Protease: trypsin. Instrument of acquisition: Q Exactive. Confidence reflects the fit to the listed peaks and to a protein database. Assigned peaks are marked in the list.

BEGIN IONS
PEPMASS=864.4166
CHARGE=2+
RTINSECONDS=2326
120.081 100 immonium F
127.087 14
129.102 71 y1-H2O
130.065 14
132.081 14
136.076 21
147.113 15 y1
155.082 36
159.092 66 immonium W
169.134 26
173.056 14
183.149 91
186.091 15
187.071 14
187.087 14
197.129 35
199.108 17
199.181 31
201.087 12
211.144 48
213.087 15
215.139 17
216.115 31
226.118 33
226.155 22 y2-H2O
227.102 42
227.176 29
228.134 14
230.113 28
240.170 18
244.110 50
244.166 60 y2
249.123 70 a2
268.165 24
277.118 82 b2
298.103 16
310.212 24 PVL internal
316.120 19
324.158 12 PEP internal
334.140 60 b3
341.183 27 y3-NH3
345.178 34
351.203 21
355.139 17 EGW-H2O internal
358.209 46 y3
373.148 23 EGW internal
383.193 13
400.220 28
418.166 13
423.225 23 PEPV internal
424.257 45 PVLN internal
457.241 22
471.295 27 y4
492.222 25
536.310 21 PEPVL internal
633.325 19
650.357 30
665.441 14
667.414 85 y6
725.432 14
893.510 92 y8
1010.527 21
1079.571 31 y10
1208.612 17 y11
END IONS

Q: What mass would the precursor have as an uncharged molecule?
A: The neutral mass is 1726.819 Da, from (m/z − 1.00728) × 2.

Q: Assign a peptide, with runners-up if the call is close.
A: {"FEGWEGEPEPVLNPK": "confident"}

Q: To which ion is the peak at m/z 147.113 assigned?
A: m/z 147.113 corresponds to y1, i.e. the last residue (K), charge 1+.